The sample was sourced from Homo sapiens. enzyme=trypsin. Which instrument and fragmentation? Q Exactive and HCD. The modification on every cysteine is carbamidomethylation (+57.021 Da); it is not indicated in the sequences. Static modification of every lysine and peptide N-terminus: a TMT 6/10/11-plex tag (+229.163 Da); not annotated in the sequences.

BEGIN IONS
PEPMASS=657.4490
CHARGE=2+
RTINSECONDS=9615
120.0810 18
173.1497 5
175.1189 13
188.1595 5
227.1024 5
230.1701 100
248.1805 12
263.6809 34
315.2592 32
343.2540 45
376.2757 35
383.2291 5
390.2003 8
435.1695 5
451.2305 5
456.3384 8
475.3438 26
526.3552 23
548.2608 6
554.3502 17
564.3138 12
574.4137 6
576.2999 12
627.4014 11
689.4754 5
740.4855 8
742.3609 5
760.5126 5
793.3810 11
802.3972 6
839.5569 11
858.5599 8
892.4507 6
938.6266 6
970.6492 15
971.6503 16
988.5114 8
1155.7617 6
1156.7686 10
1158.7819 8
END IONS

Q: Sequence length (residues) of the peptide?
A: Peptide length = 8 residues.

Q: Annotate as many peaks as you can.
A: [(230.1701, "cleaved tag"), (315.2592, "a1"), (343.2540, "b1"), (376.2757, "y1"), (456.3384, "b2"), (475.3438, "y2"), (574.4137, "y3"), (627.4014, "b4"), (740.4855, "b5"), (839.5569, "b6"), (858.5599, "y6"), (938.6266, "b7"), (971.6503, "y7")]

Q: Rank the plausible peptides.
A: LLGNLVVK, almost certain

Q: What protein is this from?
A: Telomere length regulation protein TEL2 homolog (TELO2, Q9Y4R8), residues 284 to 291.